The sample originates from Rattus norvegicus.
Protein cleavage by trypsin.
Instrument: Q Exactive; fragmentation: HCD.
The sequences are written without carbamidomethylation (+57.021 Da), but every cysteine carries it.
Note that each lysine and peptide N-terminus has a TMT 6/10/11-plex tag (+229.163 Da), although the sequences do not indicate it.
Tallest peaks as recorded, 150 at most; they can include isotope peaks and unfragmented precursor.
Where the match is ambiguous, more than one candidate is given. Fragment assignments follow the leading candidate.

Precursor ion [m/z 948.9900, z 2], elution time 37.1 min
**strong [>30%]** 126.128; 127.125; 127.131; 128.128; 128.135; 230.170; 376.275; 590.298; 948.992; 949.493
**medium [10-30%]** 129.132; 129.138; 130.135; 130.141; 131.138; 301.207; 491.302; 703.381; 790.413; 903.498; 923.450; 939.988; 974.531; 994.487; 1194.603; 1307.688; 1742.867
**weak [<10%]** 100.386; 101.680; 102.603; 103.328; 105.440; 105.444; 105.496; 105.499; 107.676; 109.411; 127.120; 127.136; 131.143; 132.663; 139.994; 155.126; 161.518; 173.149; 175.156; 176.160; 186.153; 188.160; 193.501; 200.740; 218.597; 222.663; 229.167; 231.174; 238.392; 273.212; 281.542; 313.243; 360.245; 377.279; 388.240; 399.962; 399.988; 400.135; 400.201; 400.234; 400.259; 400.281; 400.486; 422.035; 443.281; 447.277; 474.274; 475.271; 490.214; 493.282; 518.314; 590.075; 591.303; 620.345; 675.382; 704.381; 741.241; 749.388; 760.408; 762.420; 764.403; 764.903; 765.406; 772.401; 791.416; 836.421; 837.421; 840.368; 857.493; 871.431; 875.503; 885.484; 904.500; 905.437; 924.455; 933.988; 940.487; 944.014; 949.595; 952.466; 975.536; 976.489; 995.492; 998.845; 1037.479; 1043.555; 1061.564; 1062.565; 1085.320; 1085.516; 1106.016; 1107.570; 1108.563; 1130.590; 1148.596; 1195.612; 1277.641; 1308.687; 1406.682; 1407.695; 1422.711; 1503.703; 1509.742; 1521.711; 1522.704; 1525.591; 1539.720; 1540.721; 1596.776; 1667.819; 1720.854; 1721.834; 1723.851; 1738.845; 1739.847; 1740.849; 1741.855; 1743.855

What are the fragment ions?
126.128 reporter ion, 127.120 reporter ion, 127.125 reporter ion, 127.131 reporter ion, 127.136 reporter ion, 128.128 reporter ion, 128.135 reporter ion, 129.132 reporter ion, 129.138 reporter ion, 130.135 reporter ion, 130.141 reporter ion, 131.138 reporter ion, 131.143 reporter ion, 230.170 intact tag, 231.174 intact tag isotope, 273.212 a1+, 301.207 b1+, 360.245 a2+, 376.275 y1+, 377.279 y1+ isotope, 388.240 b2+, 447.277 a3+, 474.274 y2-NH3+, 475.271 b3+, 491.302 y2+, 590.298 b4+, 591.303 b4+ isotope, 620.345 y3+, 675.382 a5+, 703.381 b5+, 704.381 b5+ isotope, 749.388 y4+, 762.420 a6+, 772.401 b6-H2O+, 790.413 b6+, 791.416 b6+ isotope, 836.421 y5+, 837.421 y5+ isotope, 875.503 a7+, 885.484 b7-H2O+, 903.498 b7+, 904.500 b7+ isotope, 905.437 y6-H2O+, 923.450 y6+, 924.455 y6+ isotope, 939.988 prec-H2O++, 940.487 prec-H2O++ isotope, 948.992 prec++, 949.493 prec++ isotope, 974.531 b8+, 975.536 b8+ isotope, 994.487 y7+, 995.492 y7+ isotope, 1043.555 b9-H2O+, 1061.564 b9+, 1062.565 b9+ isotope, 1107.570 y8+, 1130.590 b10-H2O+, 1148.596 b10+, 1194.603 y9+, 1195.612 y9+ isotope, 1277.641 b11+, 1307.688 y10+, 1308.687 y10+ isotope, 1406.682 b12+, 1407.695 b12+ isotope, 1422.711 y11+, 1503.703 b13-H2O+, 1509.742 y12+, 1521.711 b13+, 1522.704 b13+ isotope, 1596.776 y13+

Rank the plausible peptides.
ASSDLSIASSEEDK (prob. 99%)

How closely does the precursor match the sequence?
m/z calculated: 948.9938. Resulting error: -4.0 ppm.

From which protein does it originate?
STE20-like serine/threonine-protein kinase (Slk, O08815), residues 339 to 352.

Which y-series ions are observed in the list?
y1, y2, y3, y4, y5, y6, y7, y8, y9, y10, y11, y12 and y13.